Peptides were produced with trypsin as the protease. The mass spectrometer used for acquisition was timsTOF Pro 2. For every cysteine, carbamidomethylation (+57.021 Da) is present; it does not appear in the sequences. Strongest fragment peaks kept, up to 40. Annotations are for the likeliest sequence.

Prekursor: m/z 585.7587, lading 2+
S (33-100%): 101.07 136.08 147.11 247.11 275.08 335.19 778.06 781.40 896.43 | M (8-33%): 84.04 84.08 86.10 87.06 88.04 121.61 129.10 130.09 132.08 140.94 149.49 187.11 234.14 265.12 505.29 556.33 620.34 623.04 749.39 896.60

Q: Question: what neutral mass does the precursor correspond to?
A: First m/z − 1.00728, then × 2: 1169.503 Da.

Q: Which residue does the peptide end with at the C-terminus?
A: Lysine (K)

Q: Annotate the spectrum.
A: E-18 immonium (84.04); K-17 immonium (84.08); a1 (87.06); D immonium (88.04); y1-18 (129.10); y1-17 (130.09); y1 (147.11); y2 (234.14); b2 (275.08); y3 (335.19); y5 (505.29); y7 (781.40); y8 (896.43)

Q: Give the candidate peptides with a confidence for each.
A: NCDEFAVTSK
Assignment confidence: 99%

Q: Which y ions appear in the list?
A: y1, y2, y3, y5, y7 and y8.

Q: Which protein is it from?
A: Aconitate hydratase (GSPATT00018656001, A0DN34), residues 61 to 70; number of other genes with the same peptide: 1.

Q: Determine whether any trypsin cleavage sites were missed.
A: Zero.

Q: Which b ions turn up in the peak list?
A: b2.